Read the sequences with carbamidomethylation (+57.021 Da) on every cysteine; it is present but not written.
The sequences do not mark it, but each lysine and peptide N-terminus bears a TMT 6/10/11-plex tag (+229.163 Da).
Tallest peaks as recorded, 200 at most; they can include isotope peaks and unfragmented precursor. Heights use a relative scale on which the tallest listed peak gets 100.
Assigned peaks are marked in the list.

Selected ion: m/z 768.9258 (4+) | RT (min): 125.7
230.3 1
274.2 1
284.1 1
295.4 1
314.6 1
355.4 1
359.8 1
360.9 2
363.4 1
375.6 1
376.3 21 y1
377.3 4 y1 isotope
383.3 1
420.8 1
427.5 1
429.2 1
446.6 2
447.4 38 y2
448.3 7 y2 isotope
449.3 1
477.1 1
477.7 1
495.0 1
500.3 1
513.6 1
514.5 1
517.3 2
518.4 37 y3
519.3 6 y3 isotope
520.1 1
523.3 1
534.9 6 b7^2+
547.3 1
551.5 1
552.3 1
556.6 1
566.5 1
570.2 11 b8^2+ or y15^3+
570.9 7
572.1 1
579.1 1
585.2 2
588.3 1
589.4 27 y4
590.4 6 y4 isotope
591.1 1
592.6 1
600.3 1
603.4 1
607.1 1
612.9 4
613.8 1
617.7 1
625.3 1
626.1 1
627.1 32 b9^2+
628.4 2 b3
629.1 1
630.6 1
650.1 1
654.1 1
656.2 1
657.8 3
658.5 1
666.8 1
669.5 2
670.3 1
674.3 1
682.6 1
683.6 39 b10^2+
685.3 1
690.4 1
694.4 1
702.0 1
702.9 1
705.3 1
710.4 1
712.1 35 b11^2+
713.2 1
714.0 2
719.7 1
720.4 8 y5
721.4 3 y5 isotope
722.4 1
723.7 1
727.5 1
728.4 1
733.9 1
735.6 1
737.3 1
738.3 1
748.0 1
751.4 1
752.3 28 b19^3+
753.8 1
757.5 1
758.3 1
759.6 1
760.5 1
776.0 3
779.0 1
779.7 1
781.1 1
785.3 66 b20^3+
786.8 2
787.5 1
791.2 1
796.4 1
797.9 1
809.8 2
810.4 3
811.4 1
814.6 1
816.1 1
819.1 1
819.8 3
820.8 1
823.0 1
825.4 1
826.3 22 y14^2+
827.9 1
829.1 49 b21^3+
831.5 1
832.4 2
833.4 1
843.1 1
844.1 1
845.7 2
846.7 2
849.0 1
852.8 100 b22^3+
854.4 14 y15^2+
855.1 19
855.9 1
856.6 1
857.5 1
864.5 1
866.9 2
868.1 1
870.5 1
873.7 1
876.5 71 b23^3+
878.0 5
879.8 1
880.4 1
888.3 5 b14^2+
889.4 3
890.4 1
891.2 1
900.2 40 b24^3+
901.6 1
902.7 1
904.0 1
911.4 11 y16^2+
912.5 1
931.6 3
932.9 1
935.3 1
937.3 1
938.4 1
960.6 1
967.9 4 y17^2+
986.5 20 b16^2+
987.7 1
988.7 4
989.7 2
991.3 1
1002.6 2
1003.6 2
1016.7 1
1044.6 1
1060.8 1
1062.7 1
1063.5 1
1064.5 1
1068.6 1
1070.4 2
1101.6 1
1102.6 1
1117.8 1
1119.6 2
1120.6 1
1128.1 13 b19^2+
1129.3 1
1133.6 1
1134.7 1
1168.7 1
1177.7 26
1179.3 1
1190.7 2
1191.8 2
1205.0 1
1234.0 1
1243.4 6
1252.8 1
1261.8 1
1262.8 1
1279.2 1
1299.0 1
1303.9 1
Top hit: CTHPDLDALLGPVRPVPADVMAAAK (confident)
Mods: only the fixed ones
Elemental formula: C130[13C]8H228N34[15N]2O38S2
Calculated mass: 3071.6666 Da
Precursor mass error: +2.4 ppm
Intensity explained: 76%
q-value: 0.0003
Taxon: Paratrimastix pyriformis
Neutral mass: 3071.674 Da
Stretches of unproven order: C1-H3, P4-D7, P12-R14, P15-V16, P17-D19

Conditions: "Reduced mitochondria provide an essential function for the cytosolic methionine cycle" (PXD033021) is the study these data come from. Organism(s): Paratrimastix pyriformis. Sample conditions: material: cells; tmt channels: differential centrifugation subcellular fractions (LOPIT). Enzymatic digestion was performed using trypsin. Tandem mass spectra were obtained on Orbitrap Fusion by means of CID fragmentation. Fragment masses are of low resolution, good to about 0.5 m/z.